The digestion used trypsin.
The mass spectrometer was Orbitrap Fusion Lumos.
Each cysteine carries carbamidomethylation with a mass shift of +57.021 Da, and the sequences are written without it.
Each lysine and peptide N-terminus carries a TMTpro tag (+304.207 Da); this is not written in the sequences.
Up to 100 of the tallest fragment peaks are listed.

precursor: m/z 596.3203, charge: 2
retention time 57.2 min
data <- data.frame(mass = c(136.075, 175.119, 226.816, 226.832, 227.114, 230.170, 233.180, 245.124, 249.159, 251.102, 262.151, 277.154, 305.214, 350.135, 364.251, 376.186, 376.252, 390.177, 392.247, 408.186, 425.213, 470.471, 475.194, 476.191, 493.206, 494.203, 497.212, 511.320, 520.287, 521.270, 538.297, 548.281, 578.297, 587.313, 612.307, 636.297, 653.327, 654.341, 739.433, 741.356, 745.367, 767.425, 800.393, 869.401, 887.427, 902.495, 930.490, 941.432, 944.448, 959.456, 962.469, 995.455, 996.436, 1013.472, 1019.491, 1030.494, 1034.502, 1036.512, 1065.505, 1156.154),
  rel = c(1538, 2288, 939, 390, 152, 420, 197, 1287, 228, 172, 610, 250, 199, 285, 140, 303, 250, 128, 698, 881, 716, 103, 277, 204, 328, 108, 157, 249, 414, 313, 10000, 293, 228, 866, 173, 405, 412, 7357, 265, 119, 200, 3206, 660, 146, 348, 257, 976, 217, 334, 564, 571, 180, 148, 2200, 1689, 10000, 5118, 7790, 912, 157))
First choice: SFDIYSR
Match confidence: high, 99%
Monoisotopic mass: 1190.6256 Da
Precursor mass error: +0.4 ppm
Neutral mass: 1190.626 Da
Order taken from the database: none
Annotation: y1 at 175.119, y2 at 262.151, y3 at 425.213, y4 at 538.297, y5 at 653.327, y6 at 800.393, b1 at 392.247, b3 at 654.341, b4 at 767.425, b5 at 930.490, y2-NH3 at 245.124, y3-NH3 at 408.186, y4-H2O at 520.287, y4-NH3 at 521.270, y5-NH3 at 636.297, a1 at 364.251, a2 at 511.320, a4 at 739.433, a5 at 902.495, precursor-H2O++ at 587.313, internal-IY-CO at 249.159, internal-YS at 251.102, internal-IY at 277.154, internal-FDI at 376.186, Imm-Y at 136.075, intact tag at 305.214